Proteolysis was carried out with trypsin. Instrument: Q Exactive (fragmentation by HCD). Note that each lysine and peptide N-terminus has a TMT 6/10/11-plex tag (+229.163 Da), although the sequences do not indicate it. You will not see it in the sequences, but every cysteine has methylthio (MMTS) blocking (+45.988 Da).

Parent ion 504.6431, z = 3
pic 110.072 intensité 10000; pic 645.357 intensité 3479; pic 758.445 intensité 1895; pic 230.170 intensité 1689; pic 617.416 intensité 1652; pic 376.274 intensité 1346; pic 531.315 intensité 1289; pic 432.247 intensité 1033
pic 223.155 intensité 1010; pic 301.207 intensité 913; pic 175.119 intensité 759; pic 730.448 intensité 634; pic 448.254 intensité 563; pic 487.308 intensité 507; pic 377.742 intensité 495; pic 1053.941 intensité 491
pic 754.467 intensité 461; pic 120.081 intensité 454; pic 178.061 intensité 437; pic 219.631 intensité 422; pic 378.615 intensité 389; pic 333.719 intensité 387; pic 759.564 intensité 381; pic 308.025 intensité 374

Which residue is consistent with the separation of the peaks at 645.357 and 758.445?
Delta = 113.088; match: leucine or isoleucine (L/I) (residue mass 113.084).

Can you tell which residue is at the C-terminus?
Lysine, i.e. K.

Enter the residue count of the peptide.
A total of 9 residues.

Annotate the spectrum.
  110.072 immonium H
  230.170 intact tag
  301.207 b1
  376.274 y1
  377.742 y4++
  432.247 b2
  448.254 b6++
  487.308 y2-NH3
  531.315 b3
  617.416 y3
  645.357 b4
  730.448 a5
  758.445 b5

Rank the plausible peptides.
AMVNLHIQK
Confidence: 99%

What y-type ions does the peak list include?
y1, y3 and y4.